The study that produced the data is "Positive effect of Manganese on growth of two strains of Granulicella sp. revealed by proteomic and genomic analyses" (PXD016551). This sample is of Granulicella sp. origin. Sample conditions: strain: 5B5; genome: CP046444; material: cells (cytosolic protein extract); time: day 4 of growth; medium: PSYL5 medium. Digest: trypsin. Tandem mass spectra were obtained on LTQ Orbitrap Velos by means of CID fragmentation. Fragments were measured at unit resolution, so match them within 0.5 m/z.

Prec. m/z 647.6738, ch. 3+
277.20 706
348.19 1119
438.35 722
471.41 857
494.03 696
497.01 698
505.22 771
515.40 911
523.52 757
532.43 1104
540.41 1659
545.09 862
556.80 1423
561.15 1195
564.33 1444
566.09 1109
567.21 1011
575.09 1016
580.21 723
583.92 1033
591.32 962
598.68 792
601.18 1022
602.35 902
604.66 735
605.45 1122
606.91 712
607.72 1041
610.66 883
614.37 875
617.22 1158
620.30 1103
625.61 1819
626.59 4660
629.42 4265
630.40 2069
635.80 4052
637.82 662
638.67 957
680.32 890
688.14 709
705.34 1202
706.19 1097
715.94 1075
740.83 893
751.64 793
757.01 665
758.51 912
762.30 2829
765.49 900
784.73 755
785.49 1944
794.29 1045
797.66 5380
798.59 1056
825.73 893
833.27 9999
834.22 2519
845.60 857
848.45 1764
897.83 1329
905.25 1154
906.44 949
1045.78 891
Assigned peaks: b2 = 277.20, b3 = 348.19, b5 or y13^3+ = 532.43, b10^2+ or y9-H2O^2+ = 575.09, y9^2+ = 583.92, y15^3+ = 598.68, y5 = 680.32, b12^2+ = 688.14, y11^2+ = 705.34, y12^2+ = 762.30, y13^2+ = 797.66, y14^2+ = 833.27, y15^2+ or b15^2+ = 897.83
Putative IDs:
- M(ox)EAALENPYILIYEKK (confidence 0.99)
Monoisotopic mass: 1939.9965 Da; Matched intensity: 31%; Cleavages seen: 8 of 15; Source protein: Chaperonin GroEL (groEL, A0A7W8E5M3); Measured neutral mass: 1940.000 Da; Residues the ladder does not order: E6-N7, P8-L11, Y13-K16